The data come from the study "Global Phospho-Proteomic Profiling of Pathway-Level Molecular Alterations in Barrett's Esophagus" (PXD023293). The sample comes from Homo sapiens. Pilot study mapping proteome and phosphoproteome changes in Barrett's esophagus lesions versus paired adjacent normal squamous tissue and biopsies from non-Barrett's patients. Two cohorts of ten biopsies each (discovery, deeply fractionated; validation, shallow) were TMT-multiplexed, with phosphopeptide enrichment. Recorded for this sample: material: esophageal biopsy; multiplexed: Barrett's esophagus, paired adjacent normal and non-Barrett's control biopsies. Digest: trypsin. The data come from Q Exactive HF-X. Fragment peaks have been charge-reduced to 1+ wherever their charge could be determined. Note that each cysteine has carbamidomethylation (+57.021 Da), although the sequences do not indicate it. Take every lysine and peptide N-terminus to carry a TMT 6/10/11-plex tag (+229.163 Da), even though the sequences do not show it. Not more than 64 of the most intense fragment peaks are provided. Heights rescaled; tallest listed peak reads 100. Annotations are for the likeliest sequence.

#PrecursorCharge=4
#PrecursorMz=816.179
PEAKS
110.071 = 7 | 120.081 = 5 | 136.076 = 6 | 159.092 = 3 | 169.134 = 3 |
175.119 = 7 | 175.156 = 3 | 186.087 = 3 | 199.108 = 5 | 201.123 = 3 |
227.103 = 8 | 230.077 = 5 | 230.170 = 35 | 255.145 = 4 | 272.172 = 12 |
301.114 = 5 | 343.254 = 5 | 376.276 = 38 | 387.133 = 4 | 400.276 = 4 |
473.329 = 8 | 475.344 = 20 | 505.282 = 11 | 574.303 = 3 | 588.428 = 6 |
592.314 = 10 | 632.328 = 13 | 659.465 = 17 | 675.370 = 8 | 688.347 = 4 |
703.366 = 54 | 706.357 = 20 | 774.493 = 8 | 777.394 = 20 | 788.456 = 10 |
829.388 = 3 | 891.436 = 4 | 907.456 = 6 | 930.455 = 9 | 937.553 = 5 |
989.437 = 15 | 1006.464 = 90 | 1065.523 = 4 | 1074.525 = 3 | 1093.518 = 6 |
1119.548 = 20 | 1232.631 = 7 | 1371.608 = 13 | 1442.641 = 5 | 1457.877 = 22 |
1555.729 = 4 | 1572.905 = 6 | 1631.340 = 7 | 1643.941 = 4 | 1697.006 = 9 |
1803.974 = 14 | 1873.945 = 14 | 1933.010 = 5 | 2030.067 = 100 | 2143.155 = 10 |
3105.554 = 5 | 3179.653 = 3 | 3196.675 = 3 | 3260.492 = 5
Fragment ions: 376.276 is y1; 475.344 is y2; 588.428 is y3; 659.465 is y4; 774.493 is y5; 937.553 is y6; 1457.877 is y8; 1572.905 is y9; 1643.941 is y10; 1803.974 is y11; 1933.010 is y12; 2030.067 is y13; 2143.155 is y14; 505.282 is b3; 592.314 is b4; 706.357 is b5; 777.394 is b6; 891.436 is b7; 1006.464 is b8; 1119.548 is b9; 1232.631 is b10; 574.303 is b4-H2O; 688.347 is b5-H2O; 989.437 is b8-NH3; 1631.340 is parent++; 186.087 is internal NA; 199.108 is internal PE-CO; 227.103 is internal PE; 230.077 is internal ND; 301.114 is internal AND; 387.133 is internal PEC; 930.455 is internal PECADK; 136.076 is Y immonium; 230.170 is cleaved tag
Rank 1: SSTSNANDIIPECADKYYDALVK 99%
Modified residues: only the fixed ones
Theoretical neutral mass: 3260.6843 Da
Matched intensity: 71%
From protein: Ras GTPase-activating-like protein IQGAP2 (IQGAP2, Q13576)
Residues: 563-585
Precursor neutral mass: 3260.687 Da